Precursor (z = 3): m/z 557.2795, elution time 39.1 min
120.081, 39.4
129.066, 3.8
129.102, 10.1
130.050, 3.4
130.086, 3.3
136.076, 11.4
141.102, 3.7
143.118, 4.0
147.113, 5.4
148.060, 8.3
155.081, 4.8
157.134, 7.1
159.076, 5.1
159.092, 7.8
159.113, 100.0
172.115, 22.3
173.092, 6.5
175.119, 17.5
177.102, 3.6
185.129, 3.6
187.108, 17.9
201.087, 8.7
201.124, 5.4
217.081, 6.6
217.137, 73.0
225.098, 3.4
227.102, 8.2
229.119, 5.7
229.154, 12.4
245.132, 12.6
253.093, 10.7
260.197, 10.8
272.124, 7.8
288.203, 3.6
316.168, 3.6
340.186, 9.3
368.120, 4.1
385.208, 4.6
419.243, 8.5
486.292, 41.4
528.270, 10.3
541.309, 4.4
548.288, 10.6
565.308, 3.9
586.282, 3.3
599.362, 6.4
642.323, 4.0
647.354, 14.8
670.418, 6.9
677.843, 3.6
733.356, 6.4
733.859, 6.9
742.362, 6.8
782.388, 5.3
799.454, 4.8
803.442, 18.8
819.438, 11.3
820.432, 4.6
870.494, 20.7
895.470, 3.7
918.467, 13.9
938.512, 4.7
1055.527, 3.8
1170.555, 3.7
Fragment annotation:
a2+	159.113
y1+	175.119
b2+	187.108
int(DGV)	272.124
y2+	288.203
int(DHD)	368.120
int(GVVE)	385.208
y3+	419.243
y9++	528.270
y4+	548.288
y11++	642.323
y5+	647.354
y12++	677.843
y13-H2O++	733.356
y13-H2O++ M+1	733.859
y13++	742.362
y7+	803.442
y8+	918.467
y9+	1055.527
y10+	1170.555
Candidate sequences:
- SVEALDHDGVVEMIR [confident]
Mods: none
Formula: C70H116N20O25S
Precursor error: +1.5 ppm
Bonds covered: 12 of 14
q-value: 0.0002
Protein: Na(+)/H(+) exchange regulatory cofactor NHE-RF3 (Pdzk1, Q9JIL4)
Position in protein: 295-309
Protein's organism: Mus musculus
Order not shown by the fragments: S1-V2, G9-V10
Probably mixed in: MIAEAIPELK [z=2] - y1+ 147.113, b2+ 245.132, y2+ 260.197, b3+ 316.168, y4+ 486.292, y7+ 799.454, y8+ 870.494

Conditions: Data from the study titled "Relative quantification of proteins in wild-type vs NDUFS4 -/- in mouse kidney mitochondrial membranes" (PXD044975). Species sampled: Mus musculus. Conditions of this sample: material: kidney mitochondrial membranes; genotype: wild type; health: healthy; time: age 4-5 weeks. Proteins were proteolysed with trypsin. Instrument: Q Exactive HF (fragmentation by HCD).